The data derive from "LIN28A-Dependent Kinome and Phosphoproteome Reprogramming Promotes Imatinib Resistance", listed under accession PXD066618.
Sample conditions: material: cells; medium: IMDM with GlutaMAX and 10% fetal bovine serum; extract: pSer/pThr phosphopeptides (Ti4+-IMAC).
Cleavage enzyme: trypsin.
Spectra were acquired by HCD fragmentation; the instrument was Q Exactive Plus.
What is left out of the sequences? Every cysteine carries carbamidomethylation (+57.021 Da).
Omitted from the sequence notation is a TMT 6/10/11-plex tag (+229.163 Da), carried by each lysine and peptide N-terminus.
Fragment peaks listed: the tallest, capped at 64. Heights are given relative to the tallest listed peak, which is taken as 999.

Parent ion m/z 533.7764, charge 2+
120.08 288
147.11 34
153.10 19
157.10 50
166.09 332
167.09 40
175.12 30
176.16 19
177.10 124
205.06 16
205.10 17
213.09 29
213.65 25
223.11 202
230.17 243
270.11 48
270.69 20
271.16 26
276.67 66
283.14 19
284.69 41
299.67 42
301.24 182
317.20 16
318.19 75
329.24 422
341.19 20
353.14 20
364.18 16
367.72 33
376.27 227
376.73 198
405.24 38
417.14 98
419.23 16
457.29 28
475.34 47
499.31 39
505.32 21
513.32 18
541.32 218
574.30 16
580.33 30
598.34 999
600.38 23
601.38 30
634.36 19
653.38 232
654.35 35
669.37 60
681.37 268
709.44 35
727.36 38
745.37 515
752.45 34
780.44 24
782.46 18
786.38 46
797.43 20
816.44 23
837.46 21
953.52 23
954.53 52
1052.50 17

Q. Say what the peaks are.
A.
| m/z | ion |
|---|---|
| 598.34 | b4 |
| 745.37 | b5 |
| 329.24 | b1 |
| 166.09 | y1 |
| 120.08 | imm F |
| 681.37 | b5-CH4SO |
| 230.17 | whole tag |
| 541.32 | b3 |
| 223.11 | y2 |
| 301.24 | a1 |
| 417.14 | internal-PDGM[+15.9949] |
| 157.10 | internal-VG |
| 270.11 | internal-PDG |
| 727.36 | b5-H2O |
| 580.33 | b4-H2O |
| 213.09 | internal-PD |
| 780.44 | b6-CH4SO |
| 837.46 | b7-CH4SO |
| 513.32 | a3 |
| 205.10 | y2-H2O |
| 205.06 | internal-GM[+15.9949] |

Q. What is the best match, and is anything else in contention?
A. VPDGM[+15.9949]VGF 0.99

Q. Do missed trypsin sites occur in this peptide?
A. None.

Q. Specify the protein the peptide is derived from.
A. Far upstream element-binding protein 1 (FUBP1, Q96AE4), residues 107 to 114.